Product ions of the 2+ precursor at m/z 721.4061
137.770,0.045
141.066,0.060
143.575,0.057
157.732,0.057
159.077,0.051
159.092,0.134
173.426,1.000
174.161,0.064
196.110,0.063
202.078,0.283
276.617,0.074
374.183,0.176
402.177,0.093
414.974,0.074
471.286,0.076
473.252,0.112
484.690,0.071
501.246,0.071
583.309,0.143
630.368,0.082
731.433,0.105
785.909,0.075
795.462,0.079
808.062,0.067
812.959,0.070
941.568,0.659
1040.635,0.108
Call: GTGWVPIGSLDVLK (90%)
Molecular formula: C67H108N16O19
Precursor mass error: -0.0 ppm
Cleavages seen: 4 of 13
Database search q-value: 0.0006
Measured neutral mass: 1440.798 Da
Order not fixed by the main ion series: G1-T2, G3-W4, P6-I7, G8-K14
Fragment matches: 141.066 b2-H2O, 159.077 b2, 159.092 imm(W), 374.183 a4, 402.177 b4, 471.286 y9 2+, 473.252 a5, 501.246 b5, 583.309 internal PIGSLD, 731.433 y7, 941.568 y9, 1040.635 y10

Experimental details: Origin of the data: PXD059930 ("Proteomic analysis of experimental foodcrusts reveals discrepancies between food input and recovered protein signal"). Salmon, beef fat and beetroot were mixed in 20% steps (21 mixtures), cooked repeatedly in ceramic vessels and the charred foodcrust was sampled after the 1st, 5th and 9th cooking and after 52 days of burial. Proteomics tested how well the recovered proteins reflect the food input. This deposit holds a few food reference runs and a foodcrust run. Protein cleavage by trypsin. Instrument: Orbitrap Fusion, HCD.